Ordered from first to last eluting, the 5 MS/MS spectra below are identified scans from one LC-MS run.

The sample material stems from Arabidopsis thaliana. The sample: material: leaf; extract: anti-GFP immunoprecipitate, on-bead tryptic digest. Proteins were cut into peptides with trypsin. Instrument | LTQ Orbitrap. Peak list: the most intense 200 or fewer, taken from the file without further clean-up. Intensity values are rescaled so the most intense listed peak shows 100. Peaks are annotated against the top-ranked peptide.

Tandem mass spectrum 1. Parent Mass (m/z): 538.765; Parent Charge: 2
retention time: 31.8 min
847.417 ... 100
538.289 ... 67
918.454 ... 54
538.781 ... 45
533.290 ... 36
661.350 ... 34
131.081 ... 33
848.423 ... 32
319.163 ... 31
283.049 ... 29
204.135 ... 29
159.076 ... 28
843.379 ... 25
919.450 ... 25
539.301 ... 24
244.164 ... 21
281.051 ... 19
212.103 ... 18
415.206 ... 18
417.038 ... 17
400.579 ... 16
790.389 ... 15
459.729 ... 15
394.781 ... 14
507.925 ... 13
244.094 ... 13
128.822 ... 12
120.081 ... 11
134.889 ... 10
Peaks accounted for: 204.135 y2 +GK, 319.163 y3 +D, 533.290 y5 +TL, 661.350 y6 +Q, 790.389 y7 +E, 847.417 y8 +G, 918.454 y9 +A, 459.729 y9++, 159.076 b2 +AS, 415.206 y8-H2O++, 212.103 b3-H2O, 131.081 a2, 848.423 y8 M+1, 919.450 y9 M+1
Suggested sequence: ASAGEQTLDGK
Est. probability: 99%

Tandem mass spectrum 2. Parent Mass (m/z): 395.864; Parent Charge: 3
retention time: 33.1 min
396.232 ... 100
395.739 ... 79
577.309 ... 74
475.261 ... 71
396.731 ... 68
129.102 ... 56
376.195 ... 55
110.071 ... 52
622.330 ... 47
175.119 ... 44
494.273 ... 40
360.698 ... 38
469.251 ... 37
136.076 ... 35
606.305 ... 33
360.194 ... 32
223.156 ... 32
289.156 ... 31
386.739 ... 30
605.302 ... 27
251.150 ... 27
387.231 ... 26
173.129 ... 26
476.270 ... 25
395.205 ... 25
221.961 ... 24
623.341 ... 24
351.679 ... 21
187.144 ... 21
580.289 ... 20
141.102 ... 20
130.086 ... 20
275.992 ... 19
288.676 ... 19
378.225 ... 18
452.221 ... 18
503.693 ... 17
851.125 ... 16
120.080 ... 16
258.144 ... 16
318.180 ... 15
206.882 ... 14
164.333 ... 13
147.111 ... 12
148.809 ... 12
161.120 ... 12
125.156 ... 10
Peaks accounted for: 175.119 y1 +R, 289.156 y2 +N, 376.195 y3 +S, 475.261 y4 +V, 606.305 y5 +M, 251.150 b2 +HI, 452.221 b4 +SN, 580.289 b5 +Q, 223.156 a2, 110.071 Imm-H
Suggested sequence: HISNQMVSNR
Est. probability: 99%

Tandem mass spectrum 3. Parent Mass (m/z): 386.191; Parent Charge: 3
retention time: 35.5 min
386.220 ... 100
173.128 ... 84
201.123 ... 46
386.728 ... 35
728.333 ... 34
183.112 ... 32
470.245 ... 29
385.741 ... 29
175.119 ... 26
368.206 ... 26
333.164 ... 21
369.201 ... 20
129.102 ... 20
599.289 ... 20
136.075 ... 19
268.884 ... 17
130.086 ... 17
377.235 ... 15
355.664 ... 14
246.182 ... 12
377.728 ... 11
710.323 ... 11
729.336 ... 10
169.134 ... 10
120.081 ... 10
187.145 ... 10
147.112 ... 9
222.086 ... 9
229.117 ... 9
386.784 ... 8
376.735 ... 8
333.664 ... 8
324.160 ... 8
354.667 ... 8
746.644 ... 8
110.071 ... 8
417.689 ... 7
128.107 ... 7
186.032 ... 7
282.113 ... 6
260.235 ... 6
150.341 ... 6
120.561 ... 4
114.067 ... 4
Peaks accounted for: 175.119 y1 +R, 369.201 y3 +GH, 470.245 y4 +T, 599.289 y5 +E, 728.333 y6 +E, 201.123 b2 +SI, 710.323 y6-H2O, 355.664 y6-H2O++, 183.112 b2-H2O, 173.128 a2, 229.117 int EV, 110.071 Imm-H, 729.336 y6 M+1
Suggested sequence: SIEVEETGHR
Est. probability: 99%

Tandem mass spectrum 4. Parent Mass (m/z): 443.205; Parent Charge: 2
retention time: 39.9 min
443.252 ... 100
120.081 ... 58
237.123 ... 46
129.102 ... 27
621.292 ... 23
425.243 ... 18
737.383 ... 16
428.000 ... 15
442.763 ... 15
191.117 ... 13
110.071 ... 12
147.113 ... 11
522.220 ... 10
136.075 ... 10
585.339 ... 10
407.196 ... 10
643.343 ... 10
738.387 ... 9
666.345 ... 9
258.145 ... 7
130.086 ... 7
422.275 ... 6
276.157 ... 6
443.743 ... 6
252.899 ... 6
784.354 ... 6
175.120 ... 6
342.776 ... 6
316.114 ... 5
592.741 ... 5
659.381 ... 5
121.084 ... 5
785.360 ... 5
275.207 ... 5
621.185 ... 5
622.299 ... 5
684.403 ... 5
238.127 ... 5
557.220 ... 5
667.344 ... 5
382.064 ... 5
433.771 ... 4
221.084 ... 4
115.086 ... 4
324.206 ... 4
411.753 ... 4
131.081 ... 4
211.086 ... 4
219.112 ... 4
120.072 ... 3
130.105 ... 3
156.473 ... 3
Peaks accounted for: 147.113 y1 +K, 276.157 y2 +E, 407.196 y3 +M, 522.220 y4 +D, 621.292 y5 +V, 784.354 y6 +Y, 129.102 y1-H2O, 130.086 y1-NH3, 258.145 y2-H2O, 237.123 a2, 136.075 Imm-Y, 130.105 y1-H2O M+1, 238.127 a2 M+1, 622.299 y5 M+1, 785.360 y6 M+1
Suggested sequence: TYVDMEK
Est. probability: 99%

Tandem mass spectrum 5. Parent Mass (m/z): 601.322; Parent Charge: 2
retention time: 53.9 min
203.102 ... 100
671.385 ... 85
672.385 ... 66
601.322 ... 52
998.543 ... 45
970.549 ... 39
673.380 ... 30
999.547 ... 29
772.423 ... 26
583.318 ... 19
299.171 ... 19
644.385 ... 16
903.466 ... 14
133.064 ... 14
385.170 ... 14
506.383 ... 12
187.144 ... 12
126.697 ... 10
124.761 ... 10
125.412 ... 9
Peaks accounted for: 671.385 y6, 772.423 y7 +T, 903.466 y8 +M, 299.171 b3 +LGQ, 601.322 parent++, 672.385 y6 M+1
Suggested sequence: LGQMTPASQLR
Est. probability: 90%